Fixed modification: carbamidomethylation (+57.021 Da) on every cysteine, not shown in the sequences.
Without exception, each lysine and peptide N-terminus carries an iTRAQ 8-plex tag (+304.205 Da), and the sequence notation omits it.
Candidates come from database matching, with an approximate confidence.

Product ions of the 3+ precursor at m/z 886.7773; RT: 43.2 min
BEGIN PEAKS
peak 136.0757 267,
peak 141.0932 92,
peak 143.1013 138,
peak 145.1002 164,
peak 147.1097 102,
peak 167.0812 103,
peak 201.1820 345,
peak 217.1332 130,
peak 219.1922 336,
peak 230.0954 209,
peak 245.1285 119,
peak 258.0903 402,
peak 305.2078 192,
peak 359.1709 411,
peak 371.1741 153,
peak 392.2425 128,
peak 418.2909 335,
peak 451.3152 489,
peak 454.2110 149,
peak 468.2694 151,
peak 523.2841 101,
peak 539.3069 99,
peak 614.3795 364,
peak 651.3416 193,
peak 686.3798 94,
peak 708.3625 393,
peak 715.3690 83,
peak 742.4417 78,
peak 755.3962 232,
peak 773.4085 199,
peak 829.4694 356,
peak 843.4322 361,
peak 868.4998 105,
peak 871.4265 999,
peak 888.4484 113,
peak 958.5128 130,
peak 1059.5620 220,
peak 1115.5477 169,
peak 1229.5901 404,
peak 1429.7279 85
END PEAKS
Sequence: SMQGYPFNPCLTESQYK
Confidence in the match: 99%
Alternatives: -
Monoisotopic mass: 2657.3079 Da
Error: +0.8 ppm
Bonds covered: 13 of 16
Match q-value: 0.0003
Protein's organism: Penaeus vannamei
Residues whose order the peaks leave open: P6-F7, P9-L11
Marked peaks: imm Y = 136.0757, internal PF-CO = 217.1332, internal PC-CO = 230.0954, internal PF = 245.1285, internal PC = 258.0903, internal PFN = 359.1709, internal PCL = 371.1741, b1 = 392.2425, y1 = 451.3152, b2 = 523.2841, y2 = 614.3795, b3 = 651.3416, b4 = 708.3625, y9 2+ = 715.3690, y3 = 742.4417, y4 = 829.4694, a5 = 843.4322, b5 = 871.4265, y5 = 958.5128, y6 = 1059.5620, b7 = 1115.5477, b8 = 1229.5901, y9 = 1429.7279

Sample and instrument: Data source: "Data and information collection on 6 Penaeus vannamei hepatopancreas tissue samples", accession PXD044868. Sampled organism(s): Penaeus vannamei. The sample: material: hepatopancreas; treatment: white spot syndrome virus infection; time: 12 h post infection. Digest: trypsin. Source instrument: Q Exactive HF.